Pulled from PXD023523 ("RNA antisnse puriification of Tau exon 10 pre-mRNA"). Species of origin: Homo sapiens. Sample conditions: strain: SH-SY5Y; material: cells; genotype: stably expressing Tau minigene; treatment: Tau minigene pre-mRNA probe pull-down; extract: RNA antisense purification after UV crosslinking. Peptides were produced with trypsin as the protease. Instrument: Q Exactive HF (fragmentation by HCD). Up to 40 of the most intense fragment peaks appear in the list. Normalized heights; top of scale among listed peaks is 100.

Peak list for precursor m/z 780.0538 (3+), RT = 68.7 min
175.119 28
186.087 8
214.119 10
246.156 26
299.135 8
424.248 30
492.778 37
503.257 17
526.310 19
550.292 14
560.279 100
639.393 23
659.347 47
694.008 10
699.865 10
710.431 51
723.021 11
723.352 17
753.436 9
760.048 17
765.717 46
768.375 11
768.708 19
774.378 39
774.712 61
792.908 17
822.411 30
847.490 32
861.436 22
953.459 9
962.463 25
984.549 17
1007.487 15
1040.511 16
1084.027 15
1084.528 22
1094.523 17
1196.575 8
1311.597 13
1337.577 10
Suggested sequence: K[Carbamyl]SGVSDHWALDDHHALHLTR
Estimated probability: 0.80
Not ruled out: [Carbamyl]-KSGVSDHWALDDHHALHLTR (0.10)
Organism: Homo sapiens | Precursor neutral mass: 2337.140 Da
Fragment assignments (first sequence): precursor-NH3^3+ iso1 (774.71), y6 (710.43), precursor-NH3^3+ (774.38), y8^2+ (492.78), y7 (847.49), y7^2+ (424.25), y1 (175.12), y16^2+ (962.46), y5 (639.39), y19^2+ iso1 (1084.53), y14^2+ (861.44), y4 (526.31), y19^3+ iso1 (723.35), y8 (984.55), y13^2+ (792.91), y18^2+ (1040.51), y19^2+ (1084.03), y9^2+ (550.29), y19^3+ (723.02), y12^2+ (699.87), y18^3+ (694.01), b12-NH3 (1337.58), y16-H2O^2+ (953.46), b3-NH3 (299.14)